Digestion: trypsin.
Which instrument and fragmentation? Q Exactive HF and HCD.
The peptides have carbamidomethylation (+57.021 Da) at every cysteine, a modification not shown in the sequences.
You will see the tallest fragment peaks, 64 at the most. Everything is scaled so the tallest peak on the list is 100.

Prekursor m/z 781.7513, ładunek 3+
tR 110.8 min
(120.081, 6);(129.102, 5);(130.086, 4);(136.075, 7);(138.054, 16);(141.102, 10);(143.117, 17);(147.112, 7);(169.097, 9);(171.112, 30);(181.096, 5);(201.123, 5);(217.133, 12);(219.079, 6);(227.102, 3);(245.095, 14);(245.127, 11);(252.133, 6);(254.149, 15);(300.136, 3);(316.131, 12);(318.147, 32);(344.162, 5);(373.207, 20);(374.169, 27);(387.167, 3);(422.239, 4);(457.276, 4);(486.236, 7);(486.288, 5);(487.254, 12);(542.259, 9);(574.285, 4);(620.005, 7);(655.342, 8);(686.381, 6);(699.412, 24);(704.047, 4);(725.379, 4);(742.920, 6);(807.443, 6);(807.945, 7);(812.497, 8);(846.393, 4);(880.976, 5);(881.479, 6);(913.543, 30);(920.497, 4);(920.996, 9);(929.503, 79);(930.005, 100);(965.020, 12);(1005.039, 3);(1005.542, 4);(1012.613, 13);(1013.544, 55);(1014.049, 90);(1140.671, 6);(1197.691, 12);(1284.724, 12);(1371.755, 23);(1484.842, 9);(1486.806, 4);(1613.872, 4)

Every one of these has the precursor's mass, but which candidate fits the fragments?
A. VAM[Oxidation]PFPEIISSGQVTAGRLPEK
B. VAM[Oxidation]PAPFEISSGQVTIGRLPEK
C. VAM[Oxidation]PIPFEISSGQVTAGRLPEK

VAM[Oxidation]PAPFEISSGQVTIGRLPEK, labeled B. Compare the matched b and y ions: 8 for A, 24 for B and 8 for C.

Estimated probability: 99%
Annotation:
- 930.005: y17++ isotope
- 1014.049: y19++ isotope
- 929.503: y17++
- 1013.544: y19++
- 318.147: b3+
- 913.543: y8+
- 171.112: b2+
- 374.169: int. PFE
- 699.412: y6+
- 1371.755: y13+
- 373.207: y3+
- 143.117: a2+
- 254.149: b3-CH4SO+
- 245.095: int. M[Oxidation]P
- 1012.613: y9+
- 1197.691: y11+
- 316.131: int. AM[Oxidation]P
- 217.133: int. PF-CO
- 1284.724: y12+
- 965.020: y18++
- 487.254: int. PFEI
- 245.127: int. PF
- 141.102: int. PA-CO
- 169.097: int. PA
- 1484.842: y14+
- 920.996: y17-NH3++
- 542.259: int. PAPFE
- 812.497: y7+
- 655.342: int. PAPFEI
- 486.236: b5+
- 147.112: y1+
- 807.945: y15++ isotope
- 1140.671: y10+
- 120.081: imm. F
- 807.443: y15++
- 219.079: int. AM[Oxidation]
- 881.479: y16++ isotope
- 742.920: y14++
- 686.381: y13++
- 129.102: y1-H2O+
- 201.123: int. IS
- 486.288: y4+
- 880.976: y16++
- 422.239: b5-CH4SO+
- 574.285: int. PFEIS
- 1005.542: y19-NH3++ isotope
- 457.276: y8++
- 920.497: y17-H2O++
- 130.086: y1-NH3+
- 1613.872: y15+
- 387.167: int. AM[Oxidation]PA
- 300.136: b3-H2O+
- 227.102: int. PE
- 1005.039: y19-NH3++